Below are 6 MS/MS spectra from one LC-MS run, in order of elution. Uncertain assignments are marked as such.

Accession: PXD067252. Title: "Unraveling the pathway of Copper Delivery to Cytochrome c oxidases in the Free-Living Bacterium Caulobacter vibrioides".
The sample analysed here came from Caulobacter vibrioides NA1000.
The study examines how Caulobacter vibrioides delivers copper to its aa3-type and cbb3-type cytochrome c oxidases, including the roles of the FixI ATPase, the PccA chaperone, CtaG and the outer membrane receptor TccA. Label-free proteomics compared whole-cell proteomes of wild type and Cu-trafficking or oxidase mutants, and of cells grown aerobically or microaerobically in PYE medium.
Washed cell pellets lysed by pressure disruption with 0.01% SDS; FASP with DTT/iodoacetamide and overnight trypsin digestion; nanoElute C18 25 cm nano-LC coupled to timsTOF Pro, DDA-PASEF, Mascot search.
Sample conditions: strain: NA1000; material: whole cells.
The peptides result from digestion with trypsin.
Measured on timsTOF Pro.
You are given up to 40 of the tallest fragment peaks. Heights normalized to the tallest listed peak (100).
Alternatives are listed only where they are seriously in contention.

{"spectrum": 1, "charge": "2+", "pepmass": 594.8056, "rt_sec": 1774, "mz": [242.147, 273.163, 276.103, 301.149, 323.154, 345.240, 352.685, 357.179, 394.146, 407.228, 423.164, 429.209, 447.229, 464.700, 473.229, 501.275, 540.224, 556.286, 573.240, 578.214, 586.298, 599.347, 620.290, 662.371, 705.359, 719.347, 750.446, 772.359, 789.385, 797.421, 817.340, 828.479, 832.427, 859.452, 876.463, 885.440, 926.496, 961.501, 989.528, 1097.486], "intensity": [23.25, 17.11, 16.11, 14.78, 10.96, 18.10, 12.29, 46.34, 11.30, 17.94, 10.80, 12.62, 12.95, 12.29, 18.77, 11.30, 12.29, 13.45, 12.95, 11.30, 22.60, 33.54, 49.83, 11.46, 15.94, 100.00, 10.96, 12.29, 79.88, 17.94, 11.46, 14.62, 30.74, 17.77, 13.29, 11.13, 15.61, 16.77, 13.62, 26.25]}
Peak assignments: 719.347 (y(6)+) | 620.290 (y(5)+) | 357.179 (b(3)+) | 832.427 (y(7)+) | 586.298 (precursor-NH3++) | 885.440 (b(8)+)
What it could be:
  IDQIVANMER (highly likely)
PTMs: none
Backbone bonds with an ion: 4 of 9
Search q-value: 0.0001
Residues the ladder does not order: I1-Q3, A6-M8, E9-R10

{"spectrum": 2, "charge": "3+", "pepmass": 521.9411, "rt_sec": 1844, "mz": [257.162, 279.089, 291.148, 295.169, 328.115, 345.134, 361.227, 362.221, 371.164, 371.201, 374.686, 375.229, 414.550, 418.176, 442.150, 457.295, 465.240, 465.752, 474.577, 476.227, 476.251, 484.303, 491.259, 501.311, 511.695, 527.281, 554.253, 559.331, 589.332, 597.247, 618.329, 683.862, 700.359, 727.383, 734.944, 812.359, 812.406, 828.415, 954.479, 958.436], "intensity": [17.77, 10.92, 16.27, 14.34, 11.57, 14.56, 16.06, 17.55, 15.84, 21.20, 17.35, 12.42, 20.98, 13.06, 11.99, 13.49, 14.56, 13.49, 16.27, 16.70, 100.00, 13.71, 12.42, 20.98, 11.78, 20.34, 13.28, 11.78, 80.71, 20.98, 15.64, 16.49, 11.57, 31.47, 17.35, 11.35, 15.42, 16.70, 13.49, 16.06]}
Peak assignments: 476.251 (y(4)+) | 828.415 (b(8)+) | 700.359 (b(7)+)
What it could be:
  LDDATLAQLFTEAR (about even)

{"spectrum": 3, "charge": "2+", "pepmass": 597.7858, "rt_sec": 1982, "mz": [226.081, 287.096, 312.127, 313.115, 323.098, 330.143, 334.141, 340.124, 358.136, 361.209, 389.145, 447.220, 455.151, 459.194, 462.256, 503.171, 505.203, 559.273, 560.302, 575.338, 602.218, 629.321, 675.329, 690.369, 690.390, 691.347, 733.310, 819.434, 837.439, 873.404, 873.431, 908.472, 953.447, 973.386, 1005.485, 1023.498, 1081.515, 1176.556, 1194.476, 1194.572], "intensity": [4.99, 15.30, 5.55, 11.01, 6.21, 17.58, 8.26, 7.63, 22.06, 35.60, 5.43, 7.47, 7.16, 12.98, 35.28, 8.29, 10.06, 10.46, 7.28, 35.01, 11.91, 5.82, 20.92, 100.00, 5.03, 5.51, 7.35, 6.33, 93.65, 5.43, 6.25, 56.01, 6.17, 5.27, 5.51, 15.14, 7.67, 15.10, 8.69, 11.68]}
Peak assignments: 690.369 (y(6)+) | 837.439 (y(7)+) | 908.472 (y(8)+) | 361.209 (y(3)+) | 462.256 (y(4)+) | 575.338 (y(5)+) | 358.136 (b(5)+) | 330.143 (a(5)+) | 287.096 (b(4)+) | 1023.498 (y(9)+) | 602.218 (b(7)-H2O+) | 505.203 (b(6)+) | 334.141 (internal-DAF) | 340.124 (b(5)-H2O+) | 733.310 (b(8)+) | 819.434 (y(7)-H2O+) | 1005.485 (y(9)-H2O+)
What it could be:
  GGGDAFDLTVDK (almost certain)
PTMs: none
Backbone bonds with an ion: 7 of 11
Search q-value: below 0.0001
Residues the ladder does not order: V10-K12

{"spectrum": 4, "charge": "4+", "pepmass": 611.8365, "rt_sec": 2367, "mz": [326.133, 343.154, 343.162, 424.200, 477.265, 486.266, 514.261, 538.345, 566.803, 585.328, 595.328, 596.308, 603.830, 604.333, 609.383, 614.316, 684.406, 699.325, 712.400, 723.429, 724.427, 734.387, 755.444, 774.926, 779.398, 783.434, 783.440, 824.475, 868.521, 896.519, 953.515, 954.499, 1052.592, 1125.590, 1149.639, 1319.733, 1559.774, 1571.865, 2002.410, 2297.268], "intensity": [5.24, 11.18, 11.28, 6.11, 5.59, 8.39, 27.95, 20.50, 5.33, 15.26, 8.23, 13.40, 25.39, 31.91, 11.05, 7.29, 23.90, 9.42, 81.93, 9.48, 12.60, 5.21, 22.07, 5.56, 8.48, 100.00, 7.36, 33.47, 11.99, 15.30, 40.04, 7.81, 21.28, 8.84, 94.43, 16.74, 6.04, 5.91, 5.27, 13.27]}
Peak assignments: 783.434 (b(7)+) | 1149.639 (y(10)+) | 712.400 (b(6)+) | 953.515 (y(8)+) | 824.475 (y(7)+) | 604.333 (y(11)++ M+1) | 514.261 (b(4)+) | 603.830 (y(11)++) | 684.406 (a(6)+) | 755.444 (a(7)+) | 1052.592 (y(9)+) | 538.345 (y(4)+) | 1319.733 (y(12)+) | 896.519 (b(8)+) | 596.308 (b(5)-NH3+) | 868.521 (a(8)+) | 343.162 (internal-IND) | 609.383 (y(5)+) | 723.429 (y(6)+) | 1125.590 (b(10)+) | 486.266 (a(4)+) | 595.328 (b(5)-H2O+) | 477.265 (y(8)++) | 566.803 (y(10)-NH3++)
What it could be:
  RDIEVVAINDLGPVETNAHLLR (almost certain)
PTMs: none
Backbone bonds with an ion: 13 of 21
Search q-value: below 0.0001
Residues the ladder does not order: R1-E4, N9-D10, H19-R22

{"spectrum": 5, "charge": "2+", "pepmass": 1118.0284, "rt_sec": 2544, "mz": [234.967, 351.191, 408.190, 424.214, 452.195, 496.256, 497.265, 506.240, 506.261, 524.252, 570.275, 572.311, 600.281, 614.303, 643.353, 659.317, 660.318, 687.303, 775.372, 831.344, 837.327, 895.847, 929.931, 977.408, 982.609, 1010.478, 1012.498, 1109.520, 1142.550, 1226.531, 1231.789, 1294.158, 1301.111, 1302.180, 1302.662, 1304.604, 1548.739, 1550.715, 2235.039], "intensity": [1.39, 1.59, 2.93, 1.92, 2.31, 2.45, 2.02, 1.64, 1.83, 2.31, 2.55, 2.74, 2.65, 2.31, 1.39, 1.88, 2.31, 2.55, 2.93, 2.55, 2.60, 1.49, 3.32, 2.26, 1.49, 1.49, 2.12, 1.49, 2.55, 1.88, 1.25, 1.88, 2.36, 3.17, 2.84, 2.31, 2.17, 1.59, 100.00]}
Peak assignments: 2235.039 (precursor+) | 929.931 (y(15)++) | 572.311 (y(5)+) | 687.303 (b(6)+) | 496.256 (a(5)+) | 524.252 (b(5)+) | 1304.604 (y(11)+) | 1548.739 (y(13)+) | 659.317 (a(6)+) | 506.240 (b(5)-H2O+) | 1109.520 (precursor-NH3++) | 643.353 (y(6)+)
What it could be:
  SFAAFYPFYMTEHANPVSR (highly likely)
PTMs: none
Backbone bonds with an ion: 6 of 18
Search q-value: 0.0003
Residues the ladder does not order: S1-A4, P7-F8, Y9-H13, N15-R19

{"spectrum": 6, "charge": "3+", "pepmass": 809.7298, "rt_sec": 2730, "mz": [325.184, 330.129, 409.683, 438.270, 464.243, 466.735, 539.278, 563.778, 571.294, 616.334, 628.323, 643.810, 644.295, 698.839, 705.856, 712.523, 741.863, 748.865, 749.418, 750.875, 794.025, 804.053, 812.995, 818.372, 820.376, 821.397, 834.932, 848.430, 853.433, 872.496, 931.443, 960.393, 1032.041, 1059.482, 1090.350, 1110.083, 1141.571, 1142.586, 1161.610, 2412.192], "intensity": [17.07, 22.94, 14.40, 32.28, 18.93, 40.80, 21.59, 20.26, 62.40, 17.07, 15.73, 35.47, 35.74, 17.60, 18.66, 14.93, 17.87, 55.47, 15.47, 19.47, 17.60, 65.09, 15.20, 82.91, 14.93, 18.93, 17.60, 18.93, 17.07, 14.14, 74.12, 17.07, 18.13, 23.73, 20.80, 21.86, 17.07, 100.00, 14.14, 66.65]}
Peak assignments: 818.372 (y(7)+) | 931.443 (y(8)+) | 804.053 (precursor-NH3+++) | 571.294 (y(10)++) | 438.270 (internal-INPL) | 1059.482 (b(10)+) | 330.129 (internal-DDV) | 325.184 (internal-INP) | 960.393 (b(9)+) | 1141.571 (y(10)+) | 628.323 (y(11)++) | 409.683 (y(7)++)
What it could be:
  IMEGDALDDVINPLIAEDQAER (highly likely)
PTMs: none
Backbone bonds with an ion: 6 of 21
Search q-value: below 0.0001
Residues the ladder does not order: I1-D9, P13-L14, A16-R22